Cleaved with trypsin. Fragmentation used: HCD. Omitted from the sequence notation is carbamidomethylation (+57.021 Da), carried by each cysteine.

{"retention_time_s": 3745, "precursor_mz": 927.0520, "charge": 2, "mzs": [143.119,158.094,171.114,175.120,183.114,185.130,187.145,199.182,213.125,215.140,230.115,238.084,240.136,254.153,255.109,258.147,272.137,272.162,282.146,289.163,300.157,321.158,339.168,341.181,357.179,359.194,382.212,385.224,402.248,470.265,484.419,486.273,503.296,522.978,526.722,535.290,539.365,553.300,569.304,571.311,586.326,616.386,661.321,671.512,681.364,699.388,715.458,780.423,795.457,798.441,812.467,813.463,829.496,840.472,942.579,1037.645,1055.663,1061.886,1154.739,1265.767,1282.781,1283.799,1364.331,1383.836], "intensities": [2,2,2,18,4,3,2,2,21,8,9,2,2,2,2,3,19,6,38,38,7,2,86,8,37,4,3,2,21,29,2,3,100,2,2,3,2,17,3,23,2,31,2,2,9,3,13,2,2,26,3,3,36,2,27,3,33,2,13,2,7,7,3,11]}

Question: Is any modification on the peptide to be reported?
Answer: Yep: acetylation on the N-terminus.

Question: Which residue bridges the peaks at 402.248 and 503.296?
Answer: Observed difference: 101.048. Matching residue: threonine (T). Residue mass: 101.048.

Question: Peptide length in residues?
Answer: Number of residues: 17.

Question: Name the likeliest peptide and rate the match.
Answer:
#1 [Acetyl]-GLSGLTQVLLNVLTLNR [firm, 99%]

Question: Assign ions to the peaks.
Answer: 503.30 y4, 339.17 b4-H2O, 289.16 y2, 282.15 b3-H2O, 357.18 b4, 829.50 y7, 1055.66 y9, 616.39 y5, 470.27 b5, 942.58 y8, 798.44 b8, 571.31 b6, 402.25 y3, 213.13 b2, 272.14 y2-NH3, 175.12 y1, 553.30 b6-H2O, 1154.74 y10, 1383.84 y12, 681.36 b7-H2O, 230.12 int TQ, 215.14 int LT, 300.16 b3, 1282.78 y11, 272.16 a3, 359.19 int SGLT, 812.47 y7-NH3, 1037.65 y9-H2O, 486.27 y4-NH3, 185.13 a2, 258.15 int LSG, 780.42 b8-H2O, 1265.77 y11-NH3, 385.22 y3-NH3, 158.09 y1-NH3, 187.15 int LT-CO, 240.14 int LSG-H2O, 171.11 int GL, 143.12 int GL-CO

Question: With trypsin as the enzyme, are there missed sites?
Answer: None.

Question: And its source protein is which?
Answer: Glutathione hydrolase 7 (GGT7, Q9UJ14), residues 569 to 585.

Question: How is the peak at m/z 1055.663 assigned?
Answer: The ion y9 gives the peak at m/z 1055.663; it corresponds to the last 9 residues (LLNVLTLNR), charge 1+.